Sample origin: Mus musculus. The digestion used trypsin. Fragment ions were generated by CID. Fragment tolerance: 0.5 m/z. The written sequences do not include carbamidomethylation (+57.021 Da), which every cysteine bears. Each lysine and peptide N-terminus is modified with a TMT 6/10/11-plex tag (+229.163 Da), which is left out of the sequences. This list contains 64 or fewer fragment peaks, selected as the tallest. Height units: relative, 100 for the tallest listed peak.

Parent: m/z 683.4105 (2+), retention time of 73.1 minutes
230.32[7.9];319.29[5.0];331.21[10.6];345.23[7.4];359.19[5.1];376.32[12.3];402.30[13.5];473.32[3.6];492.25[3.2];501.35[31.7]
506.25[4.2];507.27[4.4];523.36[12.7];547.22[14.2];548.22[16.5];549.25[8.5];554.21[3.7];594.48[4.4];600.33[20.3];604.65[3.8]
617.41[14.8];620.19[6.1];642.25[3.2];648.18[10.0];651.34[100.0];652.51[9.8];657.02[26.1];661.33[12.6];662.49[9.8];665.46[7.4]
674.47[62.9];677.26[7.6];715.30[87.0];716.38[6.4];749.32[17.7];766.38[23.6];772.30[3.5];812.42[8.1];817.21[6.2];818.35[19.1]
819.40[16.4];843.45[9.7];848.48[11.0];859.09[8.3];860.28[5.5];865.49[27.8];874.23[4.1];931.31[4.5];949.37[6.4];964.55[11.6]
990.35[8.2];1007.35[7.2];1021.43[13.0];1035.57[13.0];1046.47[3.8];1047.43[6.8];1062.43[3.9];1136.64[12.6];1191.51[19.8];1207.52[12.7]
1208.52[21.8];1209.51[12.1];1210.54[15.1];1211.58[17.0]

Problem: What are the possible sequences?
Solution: TAVVDGAFK - near certain, 99%

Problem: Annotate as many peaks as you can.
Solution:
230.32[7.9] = unassigned;319.29[5.0] = unassigned;331.21[10.6] = b1;345.23[7.4] = unassigned;359.19[5.1] = y1-NH3;376.32[12.3] = y1;402.30[13.5] = b2;473.32[3.6] = a3;492.25[3.2] = unassigned;501.35[31.7] = b3
506.25[4.2] = y2-NH3;507.27[4.4] = unassigned;523.36[12.7] = y2;547.22[14.2] = unassigned;548.22[16.5] = unassigned;549.25[8.5] = unassigned;554.21[3.7] = unassigned;594.48[4.4] = y3;600.33[20.3] = b4;604.65[3.8] = unassigned
617.41[14.8] = unassigned;620.19[6.1] = unassigned;642.25[3.2] = unassigned;648.18[10.0] = unassigned;651.34[100.0] = y4;652.51[9.8] = y4 13C;657.02[26.1] = unassigned;661.33[12.6] = unassigned;662.49[9.8] = unassigned;665.46[7.4] = unassigned
674.47[62.9] = prec-H2O++;677.26[7.6] = unassigned;715.30[87.0] = b5;716.38[6.4] = b5 13C;749.32[17.7] = unassigned;766.38[23.6] = y5;772.30[3.5] = b6;812.42[8.1] = unassigned;817.21[6.2] = unassigned;818.35[19.1] = unassigned
819.40[16.4] = unassigned;843.45[9.7] = b7;848.48[11.0] = y6-NH3;859.09[8.3] = unassigned;860.28[5.5] = unassigned;865.49[27.8] = y6;874.23[4.1] = unassigned;931.31[4.5] = unassigned;949.37[6.4] = unassigned;964.55[11.6] = y7
990.35[8.2] = unassigned;1007.35[7.2] = unassigned;1021.43[13.0] = unassigned;1035.57[13.0] = y8;1046.47[3.8] = unassigned;1047.43[6.8] = unassigned;1062.43[3.9] = unassigned;1136.64[12.6] = unassigned;1191.51[19.8] = unassigned;1207.52[12.7] = unassigned
1208.52[21.8] = unassigned;1209.51[12.1] = unassigned;1210.54[15.1] = unassigned;1211.58[17.0] = unassigned

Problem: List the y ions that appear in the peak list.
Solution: y1, y2, y3, y4, y5, y6, y7 and y8.